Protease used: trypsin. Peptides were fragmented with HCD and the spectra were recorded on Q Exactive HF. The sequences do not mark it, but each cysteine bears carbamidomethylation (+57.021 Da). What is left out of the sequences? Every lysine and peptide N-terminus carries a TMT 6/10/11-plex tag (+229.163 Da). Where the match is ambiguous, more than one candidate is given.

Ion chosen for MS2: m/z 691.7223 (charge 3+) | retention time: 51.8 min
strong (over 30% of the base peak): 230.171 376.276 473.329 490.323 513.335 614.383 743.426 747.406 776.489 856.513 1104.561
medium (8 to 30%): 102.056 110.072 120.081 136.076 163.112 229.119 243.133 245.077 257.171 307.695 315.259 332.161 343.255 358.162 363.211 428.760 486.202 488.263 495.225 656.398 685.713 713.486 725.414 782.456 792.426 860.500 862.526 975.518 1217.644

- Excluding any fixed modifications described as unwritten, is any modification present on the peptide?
  No modification to report.

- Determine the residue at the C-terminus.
  K, that is, lysine.

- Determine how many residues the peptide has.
  Residue count: 13.

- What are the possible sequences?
  IFPCLDELLETHK - 99%

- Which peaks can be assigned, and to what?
  y1	376.276
y2	513.335
y2 2+	257.171
y3	614.383
y3 2+	307.695
y4	743.426
y5	856.513
y5 2+	428.760
y11 2+	792.426
b1	343.255
b2	490.323
b4	747.406
b6	975.518
b7	1104.561
b8	1217.644
y4-H2O	725.414
y4-H2O 2+	363.211
a1	315.259
precursor-H2O 3+	685.713
internal-LD	229.119
internal-EL	243.133
internal-DE	245.077
internal-LDE	358.162
internal-PCLD	486.202
imm(E)	102.056
imm(H)	110.072
imm(F)	120.081
whole tag	230.171

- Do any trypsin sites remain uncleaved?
  Missed sites: 0.

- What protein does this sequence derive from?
  Rho guanine nucleotide exchange factor 28 (Arhgef28, P0C6P5), residues 892 to 904.